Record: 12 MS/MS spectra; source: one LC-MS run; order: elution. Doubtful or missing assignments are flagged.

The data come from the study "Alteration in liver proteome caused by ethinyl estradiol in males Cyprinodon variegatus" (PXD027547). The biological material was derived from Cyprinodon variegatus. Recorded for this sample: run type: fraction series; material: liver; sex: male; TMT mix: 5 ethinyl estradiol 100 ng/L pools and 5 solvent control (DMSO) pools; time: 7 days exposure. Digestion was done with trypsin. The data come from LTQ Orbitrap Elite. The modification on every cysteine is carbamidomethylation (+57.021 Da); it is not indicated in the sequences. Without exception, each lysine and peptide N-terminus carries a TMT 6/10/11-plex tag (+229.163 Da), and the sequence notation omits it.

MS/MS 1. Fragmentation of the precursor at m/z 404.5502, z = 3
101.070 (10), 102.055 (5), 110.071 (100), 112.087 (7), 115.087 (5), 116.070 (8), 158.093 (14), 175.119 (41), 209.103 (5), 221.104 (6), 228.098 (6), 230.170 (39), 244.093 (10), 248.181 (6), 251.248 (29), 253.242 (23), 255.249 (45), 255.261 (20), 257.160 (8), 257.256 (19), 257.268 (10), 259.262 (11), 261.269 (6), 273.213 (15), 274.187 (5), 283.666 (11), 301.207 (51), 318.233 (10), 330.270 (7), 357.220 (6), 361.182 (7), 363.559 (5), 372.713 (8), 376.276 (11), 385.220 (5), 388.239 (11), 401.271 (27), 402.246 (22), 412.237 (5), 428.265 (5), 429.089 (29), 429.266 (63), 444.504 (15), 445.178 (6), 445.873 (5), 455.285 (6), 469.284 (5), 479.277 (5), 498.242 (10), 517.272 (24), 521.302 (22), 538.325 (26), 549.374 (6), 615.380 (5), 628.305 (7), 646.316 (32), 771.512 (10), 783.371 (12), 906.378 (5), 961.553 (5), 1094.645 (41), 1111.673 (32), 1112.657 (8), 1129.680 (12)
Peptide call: AQHEDQVR - secure
Chemical formula: C47[13C]4H83N16[15N]O17
Share of listed intensity explained: 52%
Order not fixed by the main ion series: none
Annotated peaks:
101.070 10 imm(Q)
102.055 5 imm(E)
110.071 100 imm(H)
112.087 7 imm(R-NH3)
115.087 5 unassigned
116.070 8 unassigned
158.093 14 y(1)-NH3
175.119 41 y(1)
209.103 5 unassigned
221.104 6 unassigned
228.098 6 unassigned
230.170 39 tag ion
244.093 10 internal DQ
248.181 6 unassigned
251.248 29 unassigned
253.242 23 unassigned
255.249 45 unassigned
255.261 20 unassigned
257.160 8 y(2)-NH3
257.256 19 unassigned
257.268 10 unassigned
259.262 11 unassigned
261.269 6 unassigned
273.213 15 a(1)
274.187 5 y(2)
283.666 11 b(3)++
301.207 51 b(1)
318.233 10 unassigned
330.270 7 unassigned
357.220 6 unassigned
361.182 7 unassigned
363.559 5 unassigned
372.713 8 unassigned
376.276 11 unassigned
385.220 5 y(3)-NH3
388.239 11 unassigned
401.271 27 a(2)
402.246 22 y(3)
412.237 5 b(2)-NH3
428.265 5 unassigned
429.089 29 unassigned
429.266 63 b(2)
444.504 15 unassigned
445.178 6 unassigned
445.873 5 unassigned
455.285 6 unassigned
469.284 5 unassigned
479.277 5 unassigned
498.242 10 unassigned
517.272 24 y(4)
521.302 22 unassigned
538.325 26 a(3)
549.374 6 unassigned
615.380 5 unassigned
628.305 7 y(5)-H2O
646.316 32 y(5)
771.512 10 unassigned
783.371 12 y(6)
906.378 5 unassigned
961.553 5 unassigned
1094.645 41 unassigned
1111.673 32 unassigned
1112.657 8 unassigned
1129.680 12 unassigned

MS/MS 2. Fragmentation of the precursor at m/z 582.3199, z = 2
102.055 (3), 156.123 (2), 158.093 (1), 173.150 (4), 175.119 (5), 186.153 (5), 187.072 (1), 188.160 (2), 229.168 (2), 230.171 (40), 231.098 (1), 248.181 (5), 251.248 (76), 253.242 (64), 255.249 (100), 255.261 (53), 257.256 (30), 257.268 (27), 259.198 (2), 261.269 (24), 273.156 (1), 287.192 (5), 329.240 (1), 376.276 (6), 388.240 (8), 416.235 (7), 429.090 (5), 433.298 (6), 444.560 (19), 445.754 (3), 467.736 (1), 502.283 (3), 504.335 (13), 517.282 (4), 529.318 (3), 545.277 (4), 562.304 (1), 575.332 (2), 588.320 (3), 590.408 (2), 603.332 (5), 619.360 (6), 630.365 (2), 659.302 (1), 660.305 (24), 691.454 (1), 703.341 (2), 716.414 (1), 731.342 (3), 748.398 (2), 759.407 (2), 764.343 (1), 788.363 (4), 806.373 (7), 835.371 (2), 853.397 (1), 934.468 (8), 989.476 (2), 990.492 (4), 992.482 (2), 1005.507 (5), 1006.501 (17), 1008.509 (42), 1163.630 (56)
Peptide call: GEEDAGK - probable
Chemical formula: C43[13C]8H84N10[15N]2O18
Share of listed intensity explained: 26%
Order not fixed by the main ion series: none
Annotated peaks:
102.055 3 imm(E)
156.123 2 unassigned
158.093 1 unassigned
173.150 4 unassigned
175.119 5 unassigned
186.153 5 unassigned
187.072 1 unassigned
188.160 2 unassigned
229.168 2 unassigned
230.171 40 tag ion
231.098 1 unassigned
248.181 5 unassigned
251.248 76 unassigned
253.242 64 unassigned
255.249 100 unassigned
255.261 53 unassigned
257.256 30 unassigned
257.268 27 unassigned
259.198 2 a(1)
261.269 24 unassigned
273.156 1 unassigned
287.192 5 b(1)
329.240 1 unassigned
376.276 6 y(1)
388.240 8 a(2)
416.235 7 b(2)
429.090 5 unassigned
433.298 6 y(2)
444.560 19 unassigned
445.754 3 unassigned
467.736 1 unassigned
502.283 3 unassigned
504.335 13 y(3)
517.282 4 a(3)
529.318 3 unassigned
545.277 4 b(3)
562.304 1 unassigned
575.332 2 unassigned
588.320 3 unassigned
590.408 2 unassigned
603.332 5 unassigned
619.360 6 y(4)
630.365 2 unassigned
659.302 1 unassigned
660.305 24 b(4)
691.454 1 unassigned
703.341 2 unassigned
716.414 1 unassigned
731.342 3 b(5)
748.398 2 y(5)
759.407 2 unassigned
764.343 1 unassigned
788.363 4 b(6)
806.373 7 unassigned
835.371 2 unassigned
853.397 1 unassigned
934.468 8 unassigned
989.476 2 unassigned
990.492 4 unassigned
992.482 2 unassigned
1005.507 5 unassigned
1006.501 17 unassigned
1008.509 42 unassigned
1163.630 56 prec

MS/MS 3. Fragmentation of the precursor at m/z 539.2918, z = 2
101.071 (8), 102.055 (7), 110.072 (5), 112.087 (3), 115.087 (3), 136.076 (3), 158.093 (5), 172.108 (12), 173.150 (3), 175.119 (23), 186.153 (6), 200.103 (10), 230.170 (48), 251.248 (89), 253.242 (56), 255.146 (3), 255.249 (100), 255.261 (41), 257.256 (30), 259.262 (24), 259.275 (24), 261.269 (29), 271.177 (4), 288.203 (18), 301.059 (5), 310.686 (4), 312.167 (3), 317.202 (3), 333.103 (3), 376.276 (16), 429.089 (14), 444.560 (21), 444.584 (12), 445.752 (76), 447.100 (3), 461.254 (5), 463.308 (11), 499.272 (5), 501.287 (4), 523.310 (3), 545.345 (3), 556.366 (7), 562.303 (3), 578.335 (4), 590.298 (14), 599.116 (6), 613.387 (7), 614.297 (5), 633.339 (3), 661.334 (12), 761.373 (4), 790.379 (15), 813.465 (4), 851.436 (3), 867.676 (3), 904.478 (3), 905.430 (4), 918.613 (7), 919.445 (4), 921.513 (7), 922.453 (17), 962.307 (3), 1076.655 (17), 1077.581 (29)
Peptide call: SGSEAELR - favoured
Annotated peaks:
101.071 8 unassigned
102.055 7 imm(E)
110.072 5 unassigned
112.087 3 imm(R-NH3)
115.087 3 unassigned
136.076 3 unassigned
158.093 5 y(1)-NH3
172.108 12 unassigned
173.150 3 unassigned
175.119 23 y(1)
186.153 6 unassigned
200.103 10 unassigned
230.170 48 tag ion
251.248 89 unassigned
253.242 56 unassigned
255.146 3 unassigned
255.249 100 unassigned
255.261 41 unassigned
257.256 30 unassigned
259.262 24 unassigned
259.275 24 unassigned
261.269 29 unassigned
271.177 4 y(2)-NH3
288.203 18 y(2)
301.059 5 unassigned
310.686 4 unassigned
312.167 3 unassigned
317.202 3 b(1)
333.103 3 unassigned
376.276 16 unassigned
429.089 14 unassigned
444.560 21 unassigned
444.584 12 unassigned
445.752 76 unassigned
447.100 3 unassigned
461.254 5 b(3)
463.308 11 unassigned
499.272 5 unassigned
501.287 4 unassigned
523.310 3 unassigned
545.345 3 unassigned
556.366 7 unassigned
562.303 3 a(4)
578.335 4 unassigned
590.298 14 b(4)
599.116 6 unassigned
613.387 7 unassigned
614.297 5 unassigned
633.339 3 a(5)
661.334 12 b(5)
761.373 4 y(7)
790.379 15 b(6)
813.465 4 unassigned
851.436 3 unassigned
867.676 3 unassigned
904.478 3 unassigned
905.430 4 unassigned
918.613 7 unassigned
919.445 4 unassigned
921.513 7 unassigned
922.453 17 unassigned
962.307 3 unassigned
1076.655 17 unassigned
1077.581 29 unassigned

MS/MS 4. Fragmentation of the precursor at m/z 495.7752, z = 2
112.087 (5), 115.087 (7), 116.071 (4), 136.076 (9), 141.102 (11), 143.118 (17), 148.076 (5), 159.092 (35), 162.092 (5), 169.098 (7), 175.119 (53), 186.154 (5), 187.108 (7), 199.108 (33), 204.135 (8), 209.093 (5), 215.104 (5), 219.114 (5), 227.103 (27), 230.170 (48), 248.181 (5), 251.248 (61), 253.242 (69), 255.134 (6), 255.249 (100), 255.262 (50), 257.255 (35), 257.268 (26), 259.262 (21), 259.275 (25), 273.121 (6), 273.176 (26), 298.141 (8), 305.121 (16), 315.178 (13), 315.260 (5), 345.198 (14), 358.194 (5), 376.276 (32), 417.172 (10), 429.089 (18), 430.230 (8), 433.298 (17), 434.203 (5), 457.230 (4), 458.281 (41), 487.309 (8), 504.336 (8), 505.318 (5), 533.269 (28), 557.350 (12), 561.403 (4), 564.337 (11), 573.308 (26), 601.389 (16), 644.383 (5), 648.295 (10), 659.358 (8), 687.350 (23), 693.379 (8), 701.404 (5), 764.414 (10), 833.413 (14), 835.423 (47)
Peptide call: IDVSGDR - probable
Chemical formula: C38[13C]4H72N11[15N]O15
Share of listed intensity explained: 20%
Order not fixed by the main ion series: none
Annotated peaks:
112.087 5 imm(R-NH3)
115.087 7 unassigned
116.071 4 unassigned
136.076 9 unassigned
141.102 11 unassigned
143.118 17 unassigned
148.076 5 unassigned
159.092 35 unassigned
162.092 5 unassigned
169.098 7 unassigned
175.119 53 y(1)
186.154 5 unassigned
187.108 7 unassigned
199.108 33 unassigned
204.135 8 unassigned
209.093 5 y(4)-NH3++
215.104 5 unassigned
219.114 5 unassigned
227.103 27 unassigned
230.170 48 tag ion
248.181 5 unassigned
251.248 61 unassigned
253.242 69 unassigned
255.134 6 unassigned
255.249 100 unassigned
255.262 50 unassigned
257.255 35 unassigned
257.268 26 unassigned
259.262 21 unassigned
259.275 25 unassigned
273.121 6 y(2)-NH3
273.176 26 unassigned
298.141 8 unassigned
305.121 16 unassigned
315.178 13 unassigned
315.260 5 a(1)
345.198 14 unassigned
358.194 5 unassigned
376.276 32 unassigned
417.172 10 y(4)-NH3
429.089 18 unassigned
430.230 8 unassigned
433.298 17 unassigned
434.203 5 y(4)
457.230 4 unassigned
458.281 41 b(2)
487.309 8 unassigned
504.336 8 unassigned
505.318 5 unassigned
533.269 28 y(5)
557.350 12 b(3)
561.403 4 unassigned
564.337 11 unassigned
573.308 26 unassigned
601.389 16 unassigned
644.383 5 b(4)
648.295 10 y(6)
659.358 8 unassigned
687.350 23 unassigned
693.379 8 unassigned
701.404 5 b(5)
764.414 10 unassigned
833.413 14 unassigned
835.423 47 unassigned

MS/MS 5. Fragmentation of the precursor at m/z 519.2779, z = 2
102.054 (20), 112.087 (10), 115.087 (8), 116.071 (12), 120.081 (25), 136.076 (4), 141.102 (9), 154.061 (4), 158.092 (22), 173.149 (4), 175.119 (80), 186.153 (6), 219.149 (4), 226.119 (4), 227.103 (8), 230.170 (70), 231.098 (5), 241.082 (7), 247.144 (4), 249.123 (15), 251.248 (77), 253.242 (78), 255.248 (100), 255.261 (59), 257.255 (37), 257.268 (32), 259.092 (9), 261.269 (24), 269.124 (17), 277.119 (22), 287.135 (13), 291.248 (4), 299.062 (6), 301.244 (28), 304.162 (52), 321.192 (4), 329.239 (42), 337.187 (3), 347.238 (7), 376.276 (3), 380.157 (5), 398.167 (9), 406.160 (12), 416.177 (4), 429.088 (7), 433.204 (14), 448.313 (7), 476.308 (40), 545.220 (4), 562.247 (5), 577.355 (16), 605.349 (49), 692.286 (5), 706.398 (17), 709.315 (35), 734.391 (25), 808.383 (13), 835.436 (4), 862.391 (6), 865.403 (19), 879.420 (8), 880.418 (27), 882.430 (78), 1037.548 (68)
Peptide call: unassigned

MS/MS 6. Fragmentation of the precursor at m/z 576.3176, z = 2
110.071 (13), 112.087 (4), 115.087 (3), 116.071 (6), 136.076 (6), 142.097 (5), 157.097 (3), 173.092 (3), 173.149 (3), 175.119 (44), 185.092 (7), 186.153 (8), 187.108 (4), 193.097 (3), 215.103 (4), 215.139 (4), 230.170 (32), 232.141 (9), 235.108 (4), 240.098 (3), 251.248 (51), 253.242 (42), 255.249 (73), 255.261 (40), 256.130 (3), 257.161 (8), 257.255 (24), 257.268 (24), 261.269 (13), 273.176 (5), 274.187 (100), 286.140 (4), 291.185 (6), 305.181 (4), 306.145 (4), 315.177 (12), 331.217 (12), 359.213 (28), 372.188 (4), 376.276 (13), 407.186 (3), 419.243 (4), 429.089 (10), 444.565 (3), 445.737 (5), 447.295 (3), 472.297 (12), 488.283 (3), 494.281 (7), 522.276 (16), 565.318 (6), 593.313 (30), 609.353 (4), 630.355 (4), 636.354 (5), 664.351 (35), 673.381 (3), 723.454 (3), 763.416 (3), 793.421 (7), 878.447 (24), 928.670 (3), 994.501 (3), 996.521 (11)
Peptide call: EYAAVDVR - probable
Chemical formula: C48[13C]4H83N12[15N]O16
Share of listed intensity explained: 46%
Order not fixed by the main ion series: none
Annotated peaks:
110.071 13 unassigned
112.087 4 imm(R-NH3)
115.087 3 unassigned
116.071 6 unassigned
136.076 6 imm(Y)
142.097 5 unassigned
157.097 3 unassigned
173.092 3 unassigned
173.149 3 unassigned
175.119 44 y(1)
185.092 7 unassigned
186.153 8 unassigned
187.108 4 unassigned
193.097 3 unassigned
215.103 4 unassigned
215.139 4 unassigned
230.170 32 tag ion
232.141 9 unassigned
235.108 4 unassigned
240.098 3 unassigned
251.248 51 unassigned
253.242 42 unassigned
255.249 73 unassigned
255.261 40 unassigned
256.130 3 unassigned
257.161 8 y(2)-NH3
257.255 24 unassigned
257.268 24 unassigned
261.269 13 unassigned
273.176 5 unassigned
274.187 100 y(2)
286.140 4 internal AVD
291.185 6 unassigned
305.181 4 unassigned
306.145 4 internal YAA
315.177 12 unassigned
331.217 12 a(1)
359.213 28 b(1)
372.188 4 y(3)-NH3
376.276 13 unassigned
407.186 3 unassigned
419.243 4 unassigned
429.089 10 unassigned
444.565 3 unassigned
445.737 5 unassigned
447.295 3 unassigned
472.297 12 unassigned
488.283 3 y(4)
494.281 7 a(2)
522.276 16 b(2)
565.318 6 a(3)
593.313 30 b(3)
609.353 4 unassigned
630.355 4 y(6)
636.354 5 a(4)
664.351 35 b(4)
673.381 3 unassigned
723.454 3 unassigned
763.416 3 b(5)
793.421 7 y(7)
878.447 24 b(6)
928.670 3 unassigned
994.501 3 unassigned
996.521 11 unassigned

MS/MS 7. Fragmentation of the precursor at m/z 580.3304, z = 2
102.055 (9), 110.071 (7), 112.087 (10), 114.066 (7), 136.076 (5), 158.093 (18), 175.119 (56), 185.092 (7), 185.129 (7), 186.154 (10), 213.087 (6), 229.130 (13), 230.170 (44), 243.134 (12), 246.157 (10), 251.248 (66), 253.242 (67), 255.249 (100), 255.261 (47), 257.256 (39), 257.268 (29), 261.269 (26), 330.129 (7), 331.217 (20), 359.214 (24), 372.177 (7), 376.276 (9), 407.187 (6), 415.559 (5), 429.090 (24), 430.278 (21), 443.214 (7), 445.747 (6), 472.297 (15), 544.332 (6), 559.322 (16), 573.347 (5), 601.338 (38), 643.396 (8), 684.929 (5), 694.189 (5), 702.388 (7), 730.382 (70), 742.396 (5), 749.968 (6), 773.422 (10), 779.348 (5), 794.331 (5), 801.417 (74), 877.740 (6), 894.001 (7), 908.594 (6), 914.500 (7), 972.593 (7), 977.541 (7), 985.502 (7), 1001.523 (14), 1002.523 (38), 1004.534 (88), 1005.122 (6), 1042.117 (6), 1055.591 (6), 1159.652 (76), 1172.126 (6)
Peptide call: ELEEALAR - probable
Chemical formula: C47[13C]4H87N12[15N]O17
Share of listed intensity explained: 43%
Order not fixed by the main ion series: none
Annotated peaks:
102.055 9 imm(E)
110.071 7 unassigned
112.087 10 imm(R-NH3)
114.066 7 unassigned
136.076 5 unassigned
158.093 18 y(1)-NH3
175.119 56 y(1)
185.092 7 unassigned
185.129 7 unassigned
186.154 10 unassigned
213.087 6 unassigned
229.130 13 y(2)-NH3
230.170 44 tag ion
243.134 12 unassigned
246.157 10 y(2)
251.248 66 unassigned
253.242 67 unassigned
255.249 100 unassigned
255.261 47 unassigned
257.256 39 unassigned
257.268 29 unassigned
261.269 26 unassigned
330.129 7 internal EEA
331.217 20 a(1)
359.214 24 b(1)
372.177 7 internal LEE
376.276 9 unassigned
407.187 6 unassigned
415.559 5 unassigned
429.090 24 unassigned
430.278 21 y(4)
443.214 7 internal LEEA
445.747 6 unassigned
472.297 15 b(2)
544.332 6 unassigned
559.322 16 y(5)
573.347 5 a(3)
601.338 38 b(3)
643.396 8 unassigned
684.929 5 unassigned
694.189 5 unassigned
702.388 7 a(4)
730.382 70 b(4)
742.396 5 unassigned
749.968 6 unassigned
773.422 10 a(5)
779.348 5 unassigned
794.331 5 unassigned
801.417 74 b(5)
877.740 6 unassigned
894.001 7 unassigned
908.594 6 unassigned
914.500 7 b(6)
972.593 7 unassigned
977.541 7 unassigned
985.502 7 unassigned
1001.523 14 unassigned
1002.523 38 unassigned
1004.534 88 unassigned
1005.122 6 unassigned
1042.117 6 unassigned
1055.591 6 unassigned
1159.652 76 prec
1172.126 6 unassigned

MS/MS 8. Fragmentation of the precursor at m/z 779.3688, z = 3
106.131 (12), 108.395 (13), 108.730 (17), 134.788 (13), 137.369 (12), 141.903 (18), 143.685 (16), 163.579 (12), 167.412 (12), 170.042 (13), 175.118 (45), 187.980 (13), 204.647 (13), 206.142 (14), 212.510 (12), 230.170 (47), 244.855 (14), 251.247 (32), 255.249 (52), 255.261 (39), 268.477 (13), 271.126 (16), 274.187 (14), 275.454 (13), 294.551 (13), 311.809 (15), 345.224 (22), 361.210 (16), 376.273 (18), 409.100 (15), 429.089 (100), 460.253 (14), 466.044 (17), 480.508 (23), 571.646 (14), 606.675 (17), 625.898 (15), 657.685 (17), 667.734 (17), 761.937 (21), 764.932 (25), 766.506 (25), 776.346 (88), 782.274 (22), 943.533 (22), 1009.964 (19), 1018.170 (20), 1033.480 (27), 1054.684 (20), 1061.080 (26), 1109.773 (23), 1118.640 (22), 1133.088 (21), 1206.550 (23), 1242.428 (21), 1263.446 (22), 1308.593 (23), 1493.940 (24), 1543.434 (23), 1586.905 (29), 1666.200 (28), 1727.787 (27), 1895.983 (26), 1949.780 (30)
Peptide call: MENGDLGSPSSTENEVDAVR - probable
Chemical formula: C91[13C]4H155N26[15N]O39S
Share of listed intensity explained: 20%
Order not fixed by the main ion series: E2-D5, L6-S8, S10-V16
Annotated peaks:
106.131 12 unassigned
108.395 13 unassigned
108.730 17 unassigned
134.788 13 unassigned
137.369 12 unassigned
141.903 18 unassigned
143.685 16 unassigned
163.579 12 unassigned
167.412 12 unassigned
170.042 13 unassigned
175.118 45 y(1)
187.980 13 unassigned
204.647 13 unassigned
206.142 14 unassigned
212.510 12 unassigned
230.170 47 tag ion
244.855 14 unassigned
251.247 32 unassigned
255.249 52 unassigned
255.261 39 unassigned
268.477 13 unassigned
271.126 16 unassigned
274.187 14 y(2)
275.454 13 unassigned
294.551 13 unassigned
311.809 15 unassigned
345.224 22 y(3)
361.210 16 b(1)
376.273 18 unassigned
409.100 15 unassigned
429.089 100 unassigned
460.253 14 y(4)
466.044 17 unassigned
480.508 23 unassigned
571.646 14 unassigned
606.675 17 unassigned
625.898 15 unassigned
657.685 17 unassigned
667.734 17 unassigned
761.937 21 unassigned
764.932 25 unassigned
766.506 25 unassigned
776.346 88 b(5)
782.274 22 unassigned
943.533 22 unassigned
1009.964 19 unassigned
1018.170 20 unassigned
1033.480 27 b(8)
1054.684 20 unassigned
1061.080 26 unassigned
1109.773 23 unassigned
1118.640 22 unassigned
1133.088 21 unassigned
1206.550 23 y(11)
1242.428 21 unassigned
1263.446 22 unassigned
1308.593 23 unassigned
1493.940 24 unassigned
1543.434 23 unassigned
1586.905 29 unassigned
1666.200 28 unassigned
1727.787 27 unassigned
1895.983 26 unassigned
1949.780 30 unassigned

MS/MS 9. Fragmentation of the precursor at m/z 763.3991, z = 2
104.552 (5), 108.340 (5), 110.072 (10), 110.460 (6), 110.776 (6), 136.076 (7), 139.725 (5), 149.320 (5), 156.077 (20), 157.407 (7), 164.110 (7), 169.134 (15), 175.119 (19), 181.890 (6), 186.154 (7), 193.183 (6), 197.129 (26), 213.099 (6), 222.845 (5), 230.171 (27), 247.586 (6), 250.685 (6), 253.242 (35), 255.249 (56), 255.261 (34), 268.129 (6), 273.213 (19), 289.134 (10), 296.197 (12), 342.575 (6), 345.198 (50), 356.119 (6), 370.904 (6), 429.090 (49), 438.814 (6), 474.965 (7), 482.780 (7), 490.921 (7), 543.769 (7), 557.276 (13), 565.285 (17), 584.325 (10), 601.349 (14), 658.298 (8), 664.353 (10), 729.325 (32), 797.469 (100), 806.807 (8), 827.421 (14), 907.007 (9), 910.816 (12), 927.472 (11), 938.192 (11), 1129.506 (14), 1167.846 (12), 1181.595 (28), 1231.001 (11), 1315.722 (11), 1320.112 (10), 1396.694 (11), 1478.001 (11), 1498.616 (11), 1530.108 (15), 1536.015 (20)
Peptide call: DPDGDPVPVVMR - favoured
Annotated peaks:
104.552 5 unassigned
108.340 5 unassigned
110.072 10 unassigned
110.460 6 unassigned
110.776 6 unassigned
136.076 7 unassigned
139.725 5 unassigned
149.320 5 unassigned
156.077 20 unassigned
157.407 7 unassigned
164.110 7 unassigned
169.134 15 unassigned
175.119 19 y(1)
181.890 6 unassigned
186.154 7 unassigned
193.183 6 unassigned
197.129 26 unassigned
213.099 6 unassigned
222.845 5 unassigned
230.171 27 tag ion
247.586 6 unassigned
250.685 6 unassigned
253.242 35 unassigned
255.249 56 unassigned
255.261 34 unassigned
268.129 6 unassigned
273.213 19 unassigned
289.134 10 y(2)-NH3
296.197 12 internal VPV
342.575 6 unassigned
345.198 50 b(1)
356.119 6 unassigned
370.904 6 unassigned
429.090 49 unassigned
438.814 6 unassigned
474.965 7 unassigned
482.780 7 unassigned
490.921 7 unassigned
543.769 7 unassigned
557.276 13 b(3)
565.285 17 unassigned
584.325 10 y(5)-NH3
601.349 14 y(5)
658.298 8 unassigned
664.353 10 unassigned
729.325 32 b(5)
797.469 100 y(7)
806.807 8 unassigned
827.421 14 unassigned
907.007 9 unassigned
910.816 12 unassigned
927.472 11 unassigned
938.192 11 unassigned
1129.506 14 unassigned
1167.846 12 unassigned
1181.595 28 y(11)
1231.001 11 unassigned
1315.722 11 unassigned
1320.112 10 unassigned
1396.694 11 unassigned
1478.001 11 unassigned
1498.616 11 unassigned
1530.108 15 unassigned
1536.015 20 unassigned

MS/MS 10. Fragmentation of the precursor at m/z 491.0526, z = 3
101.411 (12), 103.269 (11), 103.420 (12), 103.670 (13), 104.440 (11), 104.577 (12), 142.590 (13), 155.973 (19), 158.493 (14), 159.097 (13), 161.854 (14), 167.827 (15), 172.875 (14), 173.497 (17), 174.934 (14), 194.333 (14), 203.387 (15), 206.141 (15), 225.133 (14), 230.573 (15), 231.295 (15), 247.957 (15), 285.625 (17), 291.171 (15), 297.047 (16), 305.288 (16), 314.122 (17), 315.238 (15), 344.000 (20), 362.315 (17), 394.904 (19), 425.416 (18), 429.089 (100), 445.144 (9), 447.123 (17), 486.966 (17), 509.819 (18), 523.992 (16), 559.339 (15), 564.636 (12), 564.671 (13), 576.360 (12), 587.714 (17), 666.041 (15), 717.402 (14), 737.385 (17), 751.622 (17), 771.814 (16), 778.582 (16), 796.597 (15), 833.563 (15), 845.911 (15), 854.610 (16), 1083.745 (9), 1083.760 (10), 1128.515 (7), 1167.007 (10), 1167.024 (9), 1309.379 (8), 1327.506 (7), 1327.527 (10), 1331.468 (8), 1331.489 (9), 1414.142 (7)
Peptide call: unassigned

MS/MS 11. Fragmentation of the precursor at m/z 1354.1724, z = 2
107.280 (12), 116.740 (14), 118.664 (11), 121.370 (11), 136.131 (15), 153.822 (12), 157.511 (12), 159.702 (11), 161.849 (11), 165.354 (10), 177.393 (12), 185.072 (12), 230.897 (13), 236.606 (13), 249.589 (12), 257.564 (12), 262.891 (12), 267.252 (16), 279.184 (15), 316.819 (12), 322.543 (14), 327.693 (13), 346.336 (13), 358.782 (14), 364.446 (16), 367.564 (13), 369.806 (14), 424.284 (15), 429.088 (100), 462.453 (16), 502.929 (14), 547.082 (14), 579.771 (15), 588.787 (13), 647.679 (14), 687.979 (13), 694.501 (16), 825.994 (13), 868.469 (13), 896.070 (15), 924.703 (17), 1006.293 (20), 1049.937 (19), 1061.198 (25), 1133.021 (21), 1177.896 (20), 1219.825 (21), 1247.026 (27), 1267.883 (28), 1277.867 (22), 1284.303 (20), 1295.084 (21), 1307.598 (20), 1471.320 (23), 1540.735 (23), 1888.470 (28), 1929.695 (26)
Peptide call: no reliable match

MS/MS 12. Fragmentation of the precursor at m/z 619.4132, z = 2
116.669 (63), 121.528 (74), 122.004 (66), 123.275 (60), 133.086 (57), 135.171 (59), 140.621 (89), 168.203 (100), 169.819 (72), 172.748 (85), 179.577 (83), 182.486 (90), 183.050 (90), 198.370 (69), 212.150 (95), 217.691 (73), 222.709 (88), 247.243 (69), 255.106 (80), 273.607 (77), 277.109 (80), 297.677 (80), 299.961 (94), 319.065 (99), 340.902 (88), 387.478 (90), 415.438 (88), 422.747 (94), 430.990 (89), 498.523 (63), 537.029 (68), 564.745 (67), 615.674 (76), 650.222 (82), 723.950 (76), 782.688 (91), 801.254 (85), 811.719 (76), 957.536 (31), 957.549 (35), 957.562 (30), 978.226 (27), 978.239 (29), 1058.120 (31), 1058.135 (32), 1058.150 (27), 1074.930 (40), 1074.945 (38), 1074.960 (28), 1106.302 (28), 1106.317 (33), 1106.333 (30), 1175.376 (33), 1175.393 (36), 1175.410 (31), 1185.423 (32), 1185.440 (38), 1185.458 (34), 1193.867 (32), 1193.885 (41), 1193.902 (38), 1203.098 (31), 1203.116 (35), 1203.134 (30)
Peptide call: not identified